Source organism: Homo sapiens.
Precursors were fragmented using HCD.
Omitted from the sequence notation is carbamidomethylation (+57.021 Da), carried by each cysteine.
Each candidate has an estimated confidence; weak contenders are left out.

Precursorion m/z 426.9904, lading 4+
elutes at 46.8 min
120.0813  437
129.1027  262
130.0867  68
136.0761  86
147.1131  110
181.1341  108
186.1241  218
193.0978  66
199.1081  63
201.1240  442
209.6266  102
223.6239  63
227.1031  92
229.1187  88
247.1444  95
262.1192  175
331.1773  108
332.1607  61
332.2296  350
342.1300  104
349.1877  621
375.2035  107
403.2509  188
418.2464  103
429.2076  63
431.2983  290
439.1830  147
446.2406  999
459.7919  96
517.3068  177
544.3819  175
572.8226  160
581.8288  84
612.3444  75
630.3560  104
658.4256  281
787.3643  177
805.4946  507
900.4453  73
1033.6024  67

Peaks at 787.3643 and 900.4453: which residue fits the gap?
A residue mass of 113.0841, that of leucine or isoleucine (L/I), matches the observed gap of 113.0810.

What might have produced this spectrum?
KGYPPEDIFNLVGKK
Confidence: secure

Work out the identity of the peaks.
immonium F at 120.0813, y1-H2O at 129.1027, y1-NH3 at 130.0867, immonium Y at 136.0761, y1 at 147.1131, b2 at 186.1241, internal-PE-CO at 199.1081, internal-DI-CO at 201.1240, b4++ at 223.6239, internal-PE at 227.1031, internal-DI at 229.1187, internal-FN at 262.1192, b3-H2O at 331.1773, b3-NH3 at 332.1607, y3 at 332.2296, internal-PED at 342.1300, b3 at 349.1877, internal-IFN at 375.2035, y7++ at 403.2509, a4 at 418.2464, y4 at 431.2983, internal-PPED at 439.1830, b4 at 446.2406, y8++ at 459.7919, y9++ at 517.3068, y5 at 544.3819, y10-H2O++ at 572.8226, y10++ at 581.8288, y11++ at 630.3560, y6 at 658.4256, b7 at 787.3643, y7 at 805.4946, b8 at 900.4453, y9 at 1033.6024

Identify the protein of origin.
N-acetylneuraminate-9-phosphate synthase (NANS, Q9NR45), residues 320 to 334.

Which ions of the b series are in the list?
b2, b3, b4, b7 and b8.

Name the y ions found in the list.
y1, y3, y4, y5, y6, y7, y8, y9, y10 and y11.

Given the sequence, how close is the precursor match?
Theory gives m/z 426.9884; the error is then +4.6 ppm.